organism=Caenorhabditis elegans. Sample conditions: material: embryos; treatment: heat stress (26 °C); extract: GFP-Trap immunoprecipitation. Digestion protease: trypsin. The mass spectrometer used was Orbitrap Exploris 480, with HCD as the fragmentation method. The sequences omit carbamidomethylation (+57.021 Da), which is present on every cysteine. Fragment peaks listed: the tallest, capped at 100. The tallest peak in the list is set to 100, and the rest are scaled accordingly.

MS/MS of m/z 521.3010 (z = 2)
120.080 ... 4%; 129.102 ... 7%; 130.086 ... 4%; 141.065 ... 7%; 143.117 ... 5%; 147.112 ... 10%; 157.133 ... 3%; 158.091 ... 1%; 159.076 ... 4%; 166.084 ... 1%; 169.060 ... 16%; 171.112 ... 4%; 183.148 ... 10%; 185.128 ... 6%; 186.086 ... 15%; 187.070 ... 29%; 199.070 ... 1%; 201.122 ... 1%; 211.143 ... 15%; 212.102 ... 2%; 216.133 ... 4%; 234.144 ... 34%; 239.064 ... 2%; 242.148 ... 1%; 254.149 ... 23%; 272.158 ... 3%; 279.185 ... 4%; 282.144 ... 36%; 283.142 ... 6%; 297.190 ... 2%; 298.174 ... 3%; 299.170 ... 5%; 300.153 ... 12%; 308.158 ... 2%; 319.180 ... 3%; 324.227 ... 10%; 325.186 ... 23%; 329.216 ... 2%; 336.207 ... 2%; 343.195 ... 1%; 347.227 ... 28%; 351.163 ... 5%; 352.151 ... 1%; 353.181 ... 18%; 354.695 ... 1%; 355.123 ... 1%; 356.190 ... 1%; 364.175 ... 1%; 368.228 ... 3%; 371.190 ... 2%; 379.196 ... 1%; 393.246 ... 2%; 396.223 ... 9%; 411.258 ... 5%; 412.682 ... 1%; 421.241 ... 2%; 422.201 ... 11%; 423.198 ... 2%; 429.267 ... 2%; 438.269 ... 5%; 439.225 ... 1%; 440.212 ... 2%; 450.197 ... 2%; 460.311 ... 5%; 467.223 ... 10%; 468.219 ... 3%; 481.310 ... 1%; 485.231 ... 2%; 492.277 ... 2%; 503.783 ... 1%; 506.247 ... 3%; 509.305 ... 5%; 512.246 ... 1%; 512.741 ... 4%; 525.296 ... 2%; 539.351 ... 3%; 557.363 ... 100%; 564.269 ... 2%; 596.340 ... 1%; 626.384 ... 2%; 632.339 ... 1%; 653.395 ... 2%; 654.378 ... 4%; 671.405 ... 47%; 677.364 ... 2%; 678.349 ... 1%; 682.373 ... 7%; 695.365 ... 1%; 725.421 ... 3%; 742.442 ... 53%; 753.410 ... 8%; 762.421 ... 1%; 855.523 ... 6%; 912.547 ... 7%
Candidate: EGLANPIISK
Reliability: 99%
Other contenders: none
Monoisotopic mass: 1040.5866 Da; Error: +0.8 ppm; Explained intensity: 81%; Backbone bonds with an ion: 9 of 9; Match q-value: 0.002; Protein match: Heat shock protein hsp-1 (hsp-1, P09446); Location: 601-610; Observed mass: 1040.587 Da; Order taken from the database: none
Assignments: 129.102 [y1-H2O], 130.086 [y1-NH3], 143.117 [GL-CO internal], 147.112 [y1], 157.133 [LA-CO internal], 158.091 [AN-CO internal], 159.076 [a2], 169.060 [b2-H2O], 171.112 [GL internal], 183.148 [PI-CO internal], 185.128 [LA internal], 186.086 [AN internal], 187.070 [b2], 201.122 [IS internal], 211.143 [PI internal], 212.102 [NP internal], 216.133 [y2-H2O], 234.144 [y2], 242.148 [GLA internal], 272.158 [a3], 279.185 [y5^2], 282.144 [b3-H2O], 299.170 [LAN internal], 300.153 [b3], 324.227 [PII internal], 325.186 [NPI internal], 329.216 [y3-H2O], 336.207 [y6^2], 343.195 [a4], 347.227 [y3], 353.181 [b4-H2O], 356.190 [GLAN internal], 371.190 [b4], 396.223 [LANP internal], 411.258 [PIIS internal], 438.269 [NPII internal], 460.311 [y4], 467.223 [b5-H2O], 485.231 [b5], 539.351 [y5-H2O], 557.363 [y5], 653.395 [y6-H2O], 654.378 [y6-NH3], 671.405 [y6], 677.364 [b7-H2O], 678.349 [b7-NH3], 695.365 [b7], 725.421 [y7-NH3], 742.442 [y7], 855.523 [y8], 912.547 [y9]